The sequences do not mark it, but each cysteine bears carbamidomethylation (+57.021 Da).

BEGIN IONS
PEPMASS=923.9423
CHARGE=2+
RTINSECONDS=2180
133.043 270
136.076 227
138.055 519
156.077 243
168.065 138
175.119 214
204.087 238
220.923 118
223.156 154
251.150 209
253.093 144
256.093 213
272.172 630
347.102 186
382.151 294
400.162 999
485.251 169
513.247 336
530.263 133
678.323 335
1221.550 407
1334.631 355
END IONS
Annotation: y1 (175.119) | y2 (272.172) | y5 (678.323) | y10 (1221.550) | y11 (1334.631) | b3 (400.162) | b4 (513.247) | b3-H2O (382.151) | a4 (485.251) | int. HL-CO (223.156) | int. HL (251.150) | int. DH (253.093) | Y immonium (136.076)
Peptide candidates:
1) FDHLITNVNDNYQ[Deamidated]PR: 50%
2) FDHLITNVNDN[Deamidated]YQPR: 35%
3) something unlisted: 15%
Same sequence; the site is what is uncertain.
Protein: Adiponectin A (C1QB, F7BUV8)
Location: 141-155
Taxon: Equus caballus
Precursor neutral mass: 1845.870 Da

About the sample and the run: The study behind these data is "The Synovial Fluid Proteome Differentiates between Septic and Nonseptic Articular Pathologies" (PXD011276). Species: Equus caballus. Synovial fluid treated with hyaluronidase, low-abundance proteins enriched with ProteoMiner beads, on-bead trypsin digestion with RapiGest; nano-LC C18 2 h gradient, Q Exactive HF positive DDA top12 HCD; Progenesis QI label-free quantification. Cleavage enzyme: trypsin.